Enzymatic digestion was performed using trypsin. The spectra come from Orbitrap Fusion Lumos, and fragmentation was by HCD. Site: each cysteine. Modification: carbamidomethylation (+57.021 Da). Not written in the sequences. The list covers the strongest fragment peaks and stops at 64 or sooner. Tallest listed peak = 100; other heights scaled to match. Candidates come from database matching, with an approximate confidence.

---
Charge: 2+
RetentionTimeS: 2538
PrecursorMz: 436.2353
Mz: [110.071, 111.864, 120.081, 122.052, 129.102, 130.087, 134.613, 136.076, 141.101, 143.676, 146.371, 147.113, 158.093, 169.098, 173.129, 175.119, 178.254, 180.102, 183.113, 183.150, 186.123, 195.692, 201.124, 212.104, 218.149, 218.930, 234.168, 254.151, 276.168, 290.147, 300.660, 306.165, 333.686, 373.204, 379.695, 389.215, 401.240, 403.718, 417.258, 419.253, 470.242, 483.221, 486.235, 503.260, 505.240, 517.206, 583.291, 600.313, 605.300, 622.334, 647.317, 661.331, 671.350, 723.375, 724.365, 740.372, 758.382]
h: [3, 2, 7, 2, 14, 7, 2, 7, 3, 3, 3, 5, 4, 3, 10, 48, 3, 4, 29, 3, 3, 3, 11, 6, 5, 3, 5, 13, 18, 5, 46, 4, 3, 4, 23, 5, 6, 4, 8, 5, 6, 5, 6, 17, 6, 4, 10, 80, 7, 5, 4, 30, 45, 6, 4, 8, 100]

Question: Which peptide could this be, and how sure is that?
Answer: {"ISAPNVDR": 0.99}

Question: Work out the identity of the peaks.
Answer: 175.119 (y1), 290.147 (y2), 389.215 (y3), 503.260 (y4), 600.313 (y5), 300.660 (y5(2+)), 671.350 (y6), 758.382 (y7), 379.695 (y7(2+)), 201.124 (b2), 158.093 (y1-NH3), 486.235 (y4-NH3), 583.291 (y5-NH3), 740.372 (y7-H2O), 183.113 (b2-H2O), 254.151 (b3-H2O), 173.129 (a2), 169.098 (int(AP)), 212.104 (int(PN))